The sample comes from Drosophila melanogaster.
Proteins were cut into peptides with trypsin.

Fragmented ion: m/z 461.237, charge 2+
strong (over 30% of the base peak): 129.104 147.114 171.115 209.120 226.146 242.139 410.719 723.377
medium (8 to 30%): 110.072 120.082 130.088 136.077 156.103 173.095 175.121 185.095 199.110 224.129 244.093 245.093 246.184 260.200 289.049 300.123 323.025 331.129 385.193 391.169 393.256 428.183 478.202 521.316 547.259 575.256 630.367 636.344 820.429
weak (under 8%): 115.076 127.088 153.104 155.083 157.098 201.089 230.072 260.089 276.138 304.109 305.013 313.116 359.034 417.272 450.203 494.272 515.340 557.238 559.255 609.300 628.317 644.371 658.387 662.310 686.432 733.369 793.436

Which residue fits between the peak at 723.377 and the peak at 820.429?
That is a gap of 97.052, so it matches proline (P) (residue mass 97.053).

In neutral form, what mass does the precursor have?
Applying (m/z − 1.00728) × 2 yields 920.459 Da.

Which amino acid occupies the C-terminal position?
K, lysine.

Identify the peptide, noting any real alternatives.
TPSDGAFVK
Confidence: very high

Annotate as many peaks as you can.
{"120.082": "imm(F)", "129.104": "y1-H2O", "130.088": "y1-NH3", "147.114": "y1", "171.115": "a2", "199.110": "b2", "246.184": "y2", "260.089": "internal SDG", "276.138": "internal GAF", "300.123": "internal PSD", "331.129": "internal SDGA", "391.169": "internal DGAF", "393.256": "y3", "410.719": "y8++", "428.183": "internal PSDGA", "521.316": "y5", "575.256": "internal PSDGAF", "636.344": "y6", "723.377": "y7", "820.429": "y8"}